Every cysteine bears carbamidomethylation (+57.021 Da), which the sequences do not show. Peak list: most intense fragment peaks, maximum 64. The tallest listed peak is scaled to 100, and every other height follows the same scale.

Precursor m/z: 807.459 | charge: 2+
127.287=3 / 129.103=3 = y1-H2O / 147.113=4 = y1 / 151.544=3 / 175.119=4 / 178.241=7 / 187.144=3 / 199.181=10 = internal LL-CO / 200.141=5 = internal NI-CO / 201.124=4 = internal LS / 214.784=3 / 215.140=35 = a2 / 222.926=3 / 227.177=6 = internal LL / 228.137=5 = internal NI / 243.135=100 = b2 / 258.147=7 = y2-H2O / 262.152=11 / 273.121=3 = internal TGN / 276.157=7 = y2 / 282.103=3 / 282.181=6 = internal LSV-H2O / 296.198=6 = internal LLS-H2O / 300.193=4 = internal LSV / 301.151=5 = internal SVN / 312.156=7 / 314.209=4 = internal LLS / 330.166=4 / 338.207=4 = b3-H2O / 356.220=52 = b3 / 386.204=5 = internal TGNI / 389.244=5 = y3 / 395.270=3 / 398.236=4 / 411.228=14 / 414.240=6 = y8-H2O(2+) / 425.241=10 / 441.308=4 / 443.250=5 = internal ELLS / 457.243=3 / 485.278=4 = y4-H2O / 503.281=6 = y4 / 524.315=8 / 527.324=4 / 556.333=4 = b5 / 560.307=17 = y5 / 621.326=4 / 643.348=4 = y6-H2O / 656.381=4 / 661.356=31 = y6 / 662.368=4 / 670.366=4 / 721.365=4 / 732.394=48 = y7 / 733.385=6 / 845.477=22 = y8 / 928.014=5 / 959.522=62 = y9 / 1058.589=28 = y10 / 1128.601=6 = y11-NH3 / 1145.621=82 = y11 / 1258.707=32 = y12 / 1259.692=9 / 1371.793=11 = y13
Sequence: LELLSVNIATGNIEK
Confidence: very high, 99%
Calculated monoisotopic mass: 1612.9036 Da | Matched intensity: 82% | Backbone bonds with an ion: 13 of 14 | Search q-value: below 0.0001

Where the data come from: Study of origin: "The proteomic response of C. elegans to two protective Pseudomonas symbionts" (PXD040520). Sample source (organism): Caenorhabditis elegans. The study asks how two protective Pseudomonas isolates from the natural C. elegans microbiota change the host proteome. Wild-type worms were raised on peptone-free medium plates with lawns of P. lurida MYb11, P. fluorescens MYb115 or the control E. coli OP50, and were harvested as young adults, with four biological replicates per diet. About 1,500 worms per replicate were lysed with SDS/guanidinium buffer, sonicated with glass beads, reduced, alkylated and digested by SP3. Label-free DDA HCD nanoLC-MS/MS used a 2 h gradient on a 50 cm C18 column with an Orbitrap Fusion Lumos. The digesting enzyme was trypsin. Fragmentation: HCD; instrument: Orbitrap Fusion Lumos.